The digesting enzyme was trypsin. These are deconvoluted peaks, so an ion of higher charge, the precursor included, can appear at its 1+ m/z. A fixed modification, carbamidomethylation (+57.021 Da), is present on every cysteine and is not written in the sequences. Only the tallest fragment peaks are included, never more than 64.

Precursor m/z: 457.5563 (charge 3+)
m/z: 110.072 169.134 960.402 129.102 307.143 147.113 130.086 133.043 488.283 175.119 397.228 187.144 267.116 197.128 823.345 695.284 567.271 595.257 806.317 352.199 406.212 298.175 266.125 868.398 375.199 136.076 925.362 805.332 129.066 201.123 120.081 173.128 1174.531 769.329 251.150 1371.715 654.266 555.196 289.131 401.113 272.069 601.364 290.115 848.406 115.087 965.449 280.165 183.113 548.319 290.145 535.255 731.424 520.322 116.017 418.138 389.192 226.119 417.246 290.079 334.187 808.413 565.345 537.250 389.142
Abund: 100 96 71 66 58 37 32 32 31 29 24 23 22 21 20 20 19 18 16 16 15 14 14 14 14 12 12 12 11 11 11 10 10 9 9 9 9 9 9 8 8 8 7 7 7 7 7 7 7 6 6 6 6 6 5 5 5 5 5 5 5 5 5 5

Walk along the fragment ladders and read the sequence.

The precursor m/z of 457.5563 at charge 3+ translates to a neutral mass of 1369.647 Da.

From the C-terminus, the y series, with water plus one proton (19.018) as its origin:
y1 147.113: +128.095 = K
y2 307.143: +160.030 = C(+57.02)
y3 406.212: +99.069 = V
y4 535.255: +129.043 = E
y5 695.284: +160.029 = C(+57.02)
y6 823.345: +128.061 = Q
y7 960.402: +137.057 = H
y9 1174.531: +214.129 = a gap consistent with L/I + T
From the final y ion to the whole peptide (MH+): 196.12 = a gap consistent with P + V

Take a proton (1.007) as the start and read the b series from the N-terminus:
b2 197.128: +196.121 = a gap consistent with P + V
b3 298.175: +101.047 = T
b5 548.319: +250.144 = a gap consistent with H + L/I
b(n) 965.449: +417.130 = a gap, left open
From the last b ion to the whole peptide (MH+, less water): 387.19 = a gap, left open

Given the precursor mass, the b ion at 298.175 and the y ion at 960.402 break bonds that are 113.08 apart: L/I

Sequence with mass gaps: <gap 196.121>TLHQCEVCK. Leu and Ile weigh the same, so both are written L.

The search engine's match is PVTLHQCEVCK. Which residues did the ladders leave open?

The gap of 196.121 is PV, calculated 196.121.
Total: 1369.648 Da calculated, 1369.647 Da from the precursor.

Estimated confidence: firm
Labelled peaks: 110.072 [imm(H)] | 169.134 [a2] | 960.402 [y7] | 129.102 [y1-H2O] | 307.143 [y2] | 147.113 [y1] | 130.086 [y1-NH3] | 133.043 [imm(C(cam))] | 197.128 [b2] | 823.345 [y6] | 695.284 [y5] | 806.317 [y6-NH3] | 352.199 [internal-TLH] | 406.212 [y3] | 298.175 [b3] | 266.125 [internal-HQ] | 805.332 [y6-H2O] | 201.123 [internal-VT] | 173.128 [internal-VT-CO] | 1174.531 [y9] | 251.150 [internal-LH] | 555.196 [internal-HQCE] | 289.131 [y2-H2O] | 272.069 [internal-CE-H2O] | 290.115 [y2-NH3] | 965.449 [b8] | 280.165 [b3-H2O] | 183.113 [internal-VT-H2O] | 548.319 [b5] | 535.255 [y4] | 520.322 [a5] | 418.138 [internal-QCE] | 290.079 [internal-CE] | 334.187 [internal-TLH-H2O] | 537.250 [y8²⁺]